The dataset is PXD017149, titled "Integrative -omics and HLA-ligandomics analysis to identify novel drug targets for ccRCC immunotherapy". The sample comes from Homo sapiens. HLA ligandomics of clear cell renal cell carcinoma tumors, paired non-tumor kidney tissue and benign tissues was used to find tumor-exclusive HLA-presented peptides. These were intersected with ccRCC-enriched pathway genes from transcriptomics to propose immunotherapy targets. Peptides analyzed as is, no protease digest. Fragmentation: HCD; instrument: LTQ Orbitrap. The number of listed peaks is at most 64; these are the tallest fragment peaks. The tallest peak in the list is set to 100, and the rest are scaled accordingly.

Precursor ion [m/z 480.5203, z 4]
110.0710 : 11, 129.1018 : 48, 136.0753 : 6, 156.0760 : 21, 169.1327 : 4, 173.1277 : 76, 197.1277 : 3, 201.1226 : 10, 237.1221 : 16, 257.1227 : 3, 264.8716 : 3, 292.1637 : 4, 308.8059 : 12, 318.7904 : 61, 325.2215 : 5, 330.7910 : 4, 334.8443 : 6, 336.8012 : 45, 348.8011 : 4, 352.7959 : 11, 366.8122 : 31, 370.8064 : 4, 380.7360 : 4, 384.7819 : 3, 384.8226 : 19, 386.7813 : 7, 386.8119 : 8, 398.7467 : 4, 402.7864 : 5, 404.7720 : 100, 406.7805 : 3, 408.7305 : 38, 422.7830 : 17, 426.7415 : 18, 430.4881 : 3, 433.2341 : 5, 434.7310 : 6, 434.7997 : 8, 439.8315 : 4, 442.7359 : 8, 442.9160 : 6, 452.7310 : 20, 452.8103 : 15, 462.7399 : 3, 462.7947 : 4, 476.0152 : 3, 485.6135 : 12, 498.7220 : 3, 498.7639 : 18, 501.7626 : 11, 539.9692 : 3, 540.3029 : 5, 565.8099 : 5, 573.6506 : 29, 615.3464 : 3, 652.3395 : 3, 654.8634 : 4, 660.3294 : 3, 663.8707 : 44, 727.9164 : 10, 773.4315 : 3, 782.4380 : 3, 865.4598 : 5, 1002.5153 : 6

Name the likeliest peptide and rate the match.
SITYKPVKHGRPGIGATH
Probability: 99%
Could also be: nothing close

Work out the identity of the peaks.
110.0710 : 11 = imm. H, 129.1018 : 48 = ?, 136.0753 : 6 = imm. Y, 156.0760 : 21 = y1, 169.1327 : 4 = ?, 173.1277 : 76 = a2, 197.1277 : 3 = ?, 201.1226 : 10 = b2, 237.1221 : 16 = ?, 257.1227 : 3 = y2, 264.8716 : 3 = ?, 292.1637 : 4 = ?, 308.8059 : 12 = ?, 318.7904 : 61 = ?, 325.2215 : 5 = KPV internal, 330.7910 : 4 = ?, 334.8443 : 6 = y10+++, 336.8012 : 45 = ?, 348.8011 : 4 = ?, 352.7959 : 11 = ?, 366.8122 : 31 = ?, 370.8064 : 4 = ?, 380.7360 : 4 = ?, 384.7819 : 3 = ?, 384.8226 : 19 = ?, 386.7813 : 7 = ?, 386.8119 : 8 = ?, 398.7467 : 4 = ?, 402.7864 : 5 = ?, 404.7720 : 100 = ?, 406.7805 : 3 = ?, 408.7305 : 38 = ?, 422.7830 : 17 = ?, 426.7415 : 18 = ?, 430.4881 : 3 = y16++++, 433.2341 : 5 = y9++, 434.7310 : 6 = ?, 434.7997 : 8 = ?, 439.8315 : 4 = ?, 442.7359 : 8 = ?, 442.9160 : 6 = y13+++, 452.7310 : 20 = ?, 452.8103 : 15 = ?, 462.7399 : 3 = ?, 462.7947 : 4 = ?, 476.0152 : 3 = precursor-H2O++++, 485.6135 : 12 = y14+++, 498.7220 : 3 = ?, 498.7639 : 18 = ?, 501.7626 : 11 = y10++, 539.9692 : 3 = y15+++, 540.3029 : 5 = y15+++ isotope, 565.8099 : 5 = y11++, 573.6506 : 29 = y16+++, 615.3464 : 3 = y12++, 652.3395 : 3 = y7, 654.8634 : 4 = y13-H2O++, 660.3294 : 3 = ?, 663.8707 : 44 = y13++, 727.9164 : 10 = y14++, 773.4315 : 3 = ?, 782.4380 : 3 = ?, 865.4598 : 5 = y9, 1002.5153 : 6 = y10